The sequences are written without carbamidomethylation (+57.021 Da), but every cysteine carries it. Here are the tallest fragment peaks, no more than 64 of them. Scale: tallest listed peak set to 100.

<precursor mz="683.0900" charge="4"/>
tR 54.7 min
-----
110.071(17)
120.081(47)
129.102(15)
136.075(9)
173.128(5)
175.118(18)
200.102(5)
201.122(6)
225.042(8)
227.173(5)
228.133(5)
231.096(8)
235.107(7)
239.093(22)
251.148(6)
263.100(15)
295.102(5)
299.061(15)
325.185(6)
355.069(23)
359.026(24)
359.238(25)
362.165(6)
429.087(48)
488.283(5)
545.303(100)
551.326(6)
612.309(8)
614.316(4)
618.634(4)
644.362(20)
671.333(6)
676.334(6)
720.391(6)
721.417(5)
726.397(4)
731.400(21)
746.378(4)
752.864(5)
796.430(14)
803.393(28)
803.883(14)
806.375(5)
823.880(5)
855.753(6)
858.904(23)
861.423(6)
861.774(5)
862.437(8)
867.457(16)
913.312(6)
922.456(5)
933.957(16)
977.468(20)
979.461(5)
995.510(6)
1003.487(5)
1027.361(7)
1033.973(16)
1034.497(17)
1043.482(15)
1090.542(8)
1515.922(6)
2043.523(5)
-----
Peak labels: 175.118 (y1), 359.238 (y3), 488.283 (y4), 545.303 (y5), 644.362 (y6), 731.400 (y7), 862.437 (y8), 977.468 (y9), 1090.542 (y10), 614.316 (y11^2+), 671.333 (y12^2+), 752.864 (y13^2+), 803.393 (y14^2+), 263.100 (b2), 362.165 (b3), 612.309 (b5), 796.430 (b7), 867.457 (b8), 995.510 (b9), 933.957 (b16^2+), 858.904 (y15-17^2+), 922.456 (y16-18^2+), 1033.973 (b18-18^2+), 1034.497 (b18-17^2+), 235.107 (a2), 200.102 (int AQ), 251.148 (int IH), 110.071 (immonium H), 120.081 (immonium F), 136.075 (immonium Y)
Peptide call: FDVIHLAAQQTYNHLDMSVGEALR as its M+1 isotope
Est. probability: 70%
Runners-up: FDVIHLAAQQ(+0.98)TYNHLDMSVGEALR (15%)
Source protein: 5'-AMP-activated protein kinase subunit gamma-3 (PRKAG3, Q9UGI9)
Species: Homo sapiens

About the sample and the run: Taxonomy: Homo sapiens. The protease here was trypsin. These are HCD spectra.